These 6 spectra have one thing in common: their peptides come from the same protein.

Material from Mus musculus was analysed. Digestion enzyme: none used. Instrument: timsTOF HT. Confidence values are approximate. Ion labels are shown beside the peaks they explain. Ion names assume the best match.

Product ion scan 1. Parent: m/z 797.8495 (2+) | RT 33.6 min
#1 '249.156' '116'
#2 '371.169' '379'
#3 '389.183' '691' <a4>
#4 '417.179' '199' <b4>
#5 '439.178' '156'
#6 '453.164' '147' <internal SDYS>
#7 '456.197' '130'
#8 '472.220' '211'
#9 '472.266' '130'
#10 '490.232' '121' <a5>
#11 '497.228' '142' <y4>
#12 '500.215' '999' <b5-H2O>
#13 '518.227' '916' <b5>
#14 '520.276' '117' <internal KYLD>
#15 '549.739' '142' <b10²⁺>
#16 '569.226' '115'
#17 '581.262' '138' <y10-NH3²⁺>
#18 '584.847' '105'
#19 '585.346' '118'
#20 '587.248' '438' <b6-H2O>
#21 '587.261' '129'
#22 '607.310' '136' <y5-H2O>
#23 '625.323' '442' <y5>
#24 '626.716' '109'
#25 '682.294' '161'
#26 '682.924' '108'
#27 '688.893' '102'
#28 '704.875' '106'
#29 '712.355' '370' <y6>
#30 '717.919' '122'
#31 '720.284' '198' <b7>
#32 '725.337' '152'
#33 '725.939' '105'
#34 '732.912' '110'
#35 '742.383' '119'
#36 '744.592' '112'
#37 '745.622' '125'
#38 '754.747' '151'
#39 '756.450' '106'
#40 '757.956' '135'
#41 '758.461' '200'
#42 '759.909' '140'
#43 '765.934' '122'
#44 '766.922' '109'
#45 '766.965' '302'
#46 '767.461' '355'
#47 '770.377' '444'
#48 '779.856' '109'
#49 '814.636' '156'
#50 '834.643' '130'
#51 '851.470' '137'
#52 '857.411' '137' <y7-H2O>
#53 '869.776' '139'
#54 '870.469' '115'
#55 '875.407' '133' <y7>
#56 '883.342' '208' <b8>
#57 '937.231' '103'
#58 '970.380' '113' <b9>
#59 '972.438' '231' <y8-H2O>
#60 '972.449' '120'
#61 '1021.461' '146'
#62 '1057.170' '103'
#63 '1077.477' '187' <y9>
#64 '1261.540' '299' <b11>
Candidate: [-17.0265]-QGTFTSDYSKYLDS [almost certain]

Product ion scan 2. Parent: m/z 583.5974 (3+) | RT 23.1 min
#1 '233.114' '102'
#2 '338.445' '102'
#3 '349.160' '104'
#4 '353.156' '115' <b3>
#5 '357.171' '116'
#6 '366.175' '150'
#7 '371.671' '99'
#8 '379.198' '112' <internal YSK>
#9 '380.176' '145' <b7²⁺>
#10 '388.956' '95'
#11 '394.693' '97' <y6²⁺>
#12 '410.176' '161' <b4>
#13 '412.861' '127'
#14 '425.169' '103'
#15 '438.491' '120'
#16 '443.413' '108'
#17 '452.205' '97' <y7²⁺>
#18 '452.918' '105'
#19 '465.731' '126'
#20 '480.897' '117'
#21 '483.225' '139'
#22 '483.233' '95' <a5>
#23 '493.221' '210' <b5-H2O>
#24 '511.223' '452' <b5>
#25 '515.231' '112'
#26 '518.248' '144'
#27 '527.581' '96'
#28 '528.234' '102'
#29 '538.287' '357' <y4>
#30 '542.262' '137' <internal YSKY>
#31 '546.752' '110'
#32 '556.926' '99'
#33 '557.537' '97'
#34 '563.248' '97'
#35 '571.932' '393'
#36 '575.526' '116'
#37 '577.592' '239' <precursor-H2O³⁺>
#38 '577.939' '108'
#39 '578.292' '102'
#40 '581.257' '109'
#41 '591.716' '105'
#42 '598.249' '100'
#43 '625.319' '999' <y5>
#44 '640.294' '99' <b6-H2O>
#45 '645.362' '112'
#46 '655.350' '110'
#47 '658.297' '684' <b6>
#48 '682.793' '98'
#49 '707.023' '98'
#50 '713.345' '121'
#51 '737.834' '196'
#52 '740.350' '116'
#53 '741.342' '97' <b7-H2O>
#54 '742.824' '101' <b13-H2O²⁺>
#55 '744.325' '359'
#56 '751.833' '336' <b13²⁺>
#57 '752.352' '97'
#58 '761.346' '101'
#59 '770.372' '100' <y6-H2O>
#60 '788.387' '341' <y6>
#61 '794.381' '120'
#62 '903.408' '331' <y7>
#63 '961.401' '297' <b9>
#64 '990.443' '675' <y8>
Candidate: HSQGTFTSDYSKYLD [almost certain]

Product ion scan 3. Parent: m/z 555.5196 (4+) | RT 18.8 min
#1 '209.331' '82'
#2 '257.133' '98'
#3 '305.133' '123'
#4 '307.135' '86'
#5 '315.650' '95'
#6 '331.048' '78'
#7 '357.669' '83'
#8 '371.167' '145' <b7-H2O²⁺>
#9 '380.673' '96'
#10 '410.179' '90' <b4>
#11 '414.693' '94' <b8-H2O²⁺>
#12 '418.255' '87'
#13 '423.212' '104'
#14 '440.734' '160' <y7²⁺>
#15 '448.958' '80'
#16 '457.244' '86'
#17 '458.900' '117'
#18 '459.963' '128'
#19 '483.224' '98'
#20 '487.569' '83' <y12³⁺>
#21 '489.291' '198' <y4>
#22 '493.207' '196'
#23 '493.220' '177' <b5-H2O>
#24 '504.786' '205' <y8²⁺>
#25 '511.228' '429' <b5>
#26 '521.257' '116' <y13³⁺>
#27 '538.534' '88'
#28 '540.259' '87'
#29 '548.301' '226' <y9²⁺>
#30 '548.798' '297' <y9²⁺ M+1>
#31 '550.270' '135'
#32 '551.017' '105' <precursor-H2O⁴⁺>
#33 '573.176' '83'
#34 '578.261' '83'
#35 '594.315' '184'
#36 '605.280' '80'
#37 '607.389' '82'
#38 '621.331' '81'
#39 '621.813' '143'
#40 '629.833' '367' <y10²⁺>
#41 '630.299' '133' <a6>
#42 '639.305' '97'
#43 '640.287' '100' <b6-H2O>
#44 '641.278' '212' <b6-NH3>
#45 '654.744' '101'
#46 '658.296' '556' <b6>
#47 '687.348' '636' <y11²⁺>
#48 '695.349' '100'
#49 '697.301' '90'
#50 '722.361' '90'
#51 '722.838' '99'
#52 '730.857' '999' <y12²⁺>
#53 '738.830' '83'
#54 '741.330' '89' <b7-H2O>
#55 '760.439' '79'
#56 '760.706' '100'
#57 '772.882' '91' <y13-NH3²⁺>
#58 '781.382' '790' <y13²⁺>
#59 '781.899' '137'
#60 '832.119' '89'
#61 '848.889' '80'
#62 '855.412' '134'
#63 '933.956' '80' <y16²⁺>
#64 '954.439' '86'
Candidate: HSQGTFTSDYSKYLDSRRA [almost certain]

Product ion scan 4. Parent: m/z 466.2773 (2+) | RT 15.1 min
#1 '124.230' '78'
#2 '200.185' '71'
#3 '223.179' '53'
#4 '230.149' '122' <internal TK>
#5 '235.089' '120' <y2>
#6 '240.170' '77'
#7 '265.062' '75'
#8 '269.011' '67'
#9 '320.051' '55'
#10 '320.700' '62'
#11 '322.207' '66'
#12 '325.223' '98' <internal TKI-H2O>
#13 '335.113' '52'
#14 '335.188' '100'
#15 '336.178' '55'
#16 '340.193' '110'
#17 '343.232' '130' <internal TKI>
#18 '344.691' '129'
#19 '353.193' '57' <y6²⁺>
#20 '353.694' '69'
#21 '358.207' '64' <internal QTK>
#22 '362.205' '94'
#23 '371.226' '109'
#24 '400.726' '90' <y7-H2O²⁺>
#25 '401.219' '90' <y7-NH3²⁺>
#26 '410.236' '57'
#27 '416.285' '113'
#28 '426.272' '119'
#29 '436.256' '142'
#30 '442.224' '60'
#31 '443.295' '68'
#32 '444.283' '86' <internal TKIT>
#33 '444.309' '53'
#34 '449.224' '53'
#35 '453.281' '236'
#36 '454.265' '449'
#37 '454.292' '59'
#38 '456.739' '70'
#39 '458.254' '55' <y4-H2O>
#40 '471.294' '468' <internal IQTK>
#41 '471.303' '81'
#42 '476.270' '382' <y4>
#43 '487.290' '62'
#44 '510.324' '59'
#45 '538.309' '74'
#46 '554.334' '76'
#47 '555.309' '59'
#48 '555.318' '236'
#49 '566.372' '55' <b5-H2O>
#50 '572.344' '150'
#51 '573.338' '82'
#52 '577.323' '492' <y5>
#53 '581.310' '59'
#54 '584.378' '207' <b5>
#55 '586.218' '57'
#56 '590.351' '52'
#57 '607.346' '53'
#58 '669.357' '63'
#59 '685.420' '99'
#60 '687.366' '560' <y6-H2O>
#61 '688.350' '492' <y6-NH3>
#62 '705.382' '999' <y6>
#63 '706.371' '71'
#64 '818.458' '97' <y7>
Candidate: LIQTKITD [almost certain]

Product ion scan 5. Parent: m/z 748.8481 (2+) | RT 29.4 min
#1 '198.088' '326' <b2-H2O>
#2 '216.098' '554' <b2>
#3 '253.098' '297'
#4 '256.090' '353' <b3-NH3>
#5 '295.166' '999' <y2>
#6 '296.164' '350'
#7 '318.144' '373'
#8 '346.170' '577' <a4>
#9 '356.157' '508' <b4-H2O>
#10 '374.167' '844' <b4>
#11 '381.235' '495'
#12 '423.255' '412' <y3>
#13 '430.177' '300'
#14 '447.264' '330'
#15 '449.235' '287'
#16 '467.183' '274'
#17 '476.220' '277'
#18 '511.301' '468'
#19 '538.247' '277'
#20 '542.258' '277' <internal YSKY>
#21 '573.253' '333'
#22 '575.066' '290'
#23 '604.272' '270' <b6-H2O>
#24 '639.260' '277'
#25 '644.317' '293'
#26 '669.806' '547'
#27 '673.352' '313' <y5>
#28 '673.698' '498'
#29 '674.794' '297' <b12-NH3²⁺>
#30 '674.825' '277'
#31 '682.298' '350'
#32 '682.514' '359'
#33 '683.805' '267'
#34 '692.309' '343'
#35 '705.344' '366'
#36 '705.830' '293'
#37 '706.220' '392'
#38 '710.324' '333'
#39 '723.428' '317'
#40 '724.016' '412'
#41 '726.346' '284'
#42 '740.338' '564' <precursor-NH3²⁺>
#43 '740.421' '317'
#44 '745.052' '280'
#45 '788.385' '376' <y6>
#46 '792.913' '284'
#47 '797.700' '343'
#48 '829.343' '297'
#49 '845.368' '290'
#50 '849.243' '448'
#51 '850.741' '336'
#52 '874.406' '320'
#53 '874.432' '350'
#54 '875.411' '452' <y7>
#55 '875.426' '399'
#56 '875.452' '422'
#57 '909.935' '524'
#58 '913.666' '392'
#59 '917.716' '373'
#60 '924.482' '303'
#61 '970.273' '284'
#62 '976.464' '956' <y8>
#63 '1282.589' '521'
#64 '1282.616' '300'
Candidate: SQGTFTSDYSKYL [almost certain]

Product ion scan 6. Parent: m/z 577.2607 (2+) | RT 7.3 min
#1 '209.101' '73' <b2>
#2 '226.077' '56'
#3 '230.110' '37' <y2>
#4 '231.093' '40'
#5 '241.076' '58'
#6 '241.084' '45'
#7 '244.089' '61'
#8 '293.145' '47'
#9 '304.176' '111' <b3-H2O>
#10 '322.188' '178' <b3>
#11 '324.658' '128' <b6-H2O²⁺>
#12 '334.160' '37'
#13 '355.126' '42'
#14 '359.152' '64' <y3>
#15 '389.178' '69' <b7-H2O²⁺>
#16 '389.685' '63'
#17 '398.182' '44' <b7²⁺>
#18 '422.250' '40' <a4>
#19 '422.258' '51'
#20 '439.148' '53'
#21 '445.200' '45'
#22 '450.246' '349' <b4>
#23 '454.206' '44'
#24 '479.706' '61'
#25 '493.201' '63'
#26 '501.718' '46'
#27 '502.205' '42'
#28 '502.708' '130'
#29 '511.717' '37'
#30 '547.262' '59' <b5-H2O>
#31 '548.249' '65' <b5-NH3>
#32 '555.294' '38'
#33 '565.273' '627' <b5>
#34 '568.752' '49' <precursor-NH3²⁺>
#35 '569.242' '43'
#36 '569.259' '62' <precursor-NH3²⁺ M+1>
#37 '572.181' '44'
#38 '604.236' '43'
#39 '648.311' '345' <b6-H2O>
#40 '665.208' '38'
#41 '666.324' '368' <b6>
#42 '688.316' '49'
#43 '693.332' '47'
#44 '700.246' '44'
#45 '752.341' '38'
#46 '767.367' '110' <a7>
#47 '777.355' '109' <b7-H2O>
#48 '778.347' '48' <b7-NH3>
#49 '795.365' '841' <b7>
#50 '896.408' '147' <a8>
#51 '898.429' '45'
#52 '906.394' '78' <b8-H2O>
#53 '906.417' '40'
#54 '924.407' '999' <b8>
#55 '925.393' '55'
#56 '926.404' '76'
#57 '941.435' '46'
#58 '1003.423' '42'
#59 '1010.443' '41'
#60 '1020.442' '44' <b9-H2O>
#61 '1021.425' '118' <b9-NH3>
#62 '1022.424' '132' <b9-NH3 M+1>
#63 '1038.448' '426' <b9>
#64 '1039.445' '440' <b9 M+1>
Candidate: HALQDTEENP [almost certain]

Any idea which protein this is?
Pro-glucagon (Gcg, P55095).

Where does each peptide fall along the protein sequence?
HALQDTEENP (21-30), HSQGTFTSDYSKYLD (53-67), HSQGTFTSDYSKYLDSRRA (53-71), SQGTFTSDYSKYL (54-66), QGTFTSDYSKYLDS (55-68), LIQTKITD (171-178).

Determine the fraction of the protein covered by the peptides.
Sequence coverage is 21% (37 of 180 residues).